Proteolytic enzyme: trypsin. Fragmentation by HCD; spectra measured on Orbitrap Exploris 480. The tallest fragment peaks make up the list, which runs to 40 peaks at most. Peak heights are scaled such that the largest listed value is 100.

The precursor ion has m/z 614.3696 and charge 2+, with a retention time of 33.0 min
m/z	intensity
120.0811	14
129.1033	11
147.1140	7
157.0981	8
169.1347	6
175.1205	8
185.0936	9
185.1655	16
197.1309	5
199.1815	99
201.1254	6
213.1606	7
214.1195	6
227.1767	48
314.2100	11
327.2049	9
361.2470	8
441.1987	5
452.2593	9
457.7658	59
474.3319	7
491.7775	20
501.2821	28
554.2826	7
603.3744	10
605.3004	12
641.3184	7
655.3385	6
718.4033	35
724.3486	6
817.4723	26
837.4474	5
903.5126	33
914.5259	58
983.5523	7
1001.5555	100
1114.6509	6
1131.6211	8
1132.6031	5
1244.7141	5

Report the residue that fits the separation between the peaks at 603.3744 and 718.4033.
Difference 115.0289, in line with aspartate (D) (residue mass 115.0269).

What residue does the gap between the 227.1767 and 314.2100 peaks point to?
The residue mass of serine (S) is 87.0320, which matches the gap of 87.0333.

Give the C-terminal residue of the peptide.
It is lysine (K).

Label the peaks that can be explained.
147.1140 y1+ +K, 361.2470 y3+ +TL, 474.3319 y4+ +L, 603.3744 y5+ +E, 718.4033 y6+ +D, 817.4723 y7+ +V, 914.5259 y8+ +P, 457.7658 y8++, 1001.5555 y9+ +S, 501.2821 y9++, 1114.6509 y10+ +I, 227.1767 b2+ +LI, 314.2100 b3+ +S, 129.1033 y1-H2O+, 983.5523 y9-H2O+, 199.1815 a2+, 157.0981 internal-SP-CO, 169.1347 internal-PV-CO, 185.0936 internal-SP, 197.1309 internal-PV, 201.1254 internal-IS, 441.1987 internal-PVDE, 554.2826 internal-PVDEL, 655.3385 internal-PVDELT

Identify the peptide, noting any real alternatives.
1) LISPVDELTLK, 99%

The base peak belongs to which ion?
The m/z 1001.5555 peak is y9+, meaning the last 9 residues (SPVDELTLK), charge 1+.

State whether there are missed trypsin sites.
The peptide contains none.

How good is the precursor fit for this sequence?
Taking 614.3634 as the calculated m/z, the error equals +10.1 ppm.

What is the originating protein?
Diadenylate cyclase (dacA, A0A4P6HP72, Solidesulfovibrio carbinolicus), residues 234 to 244.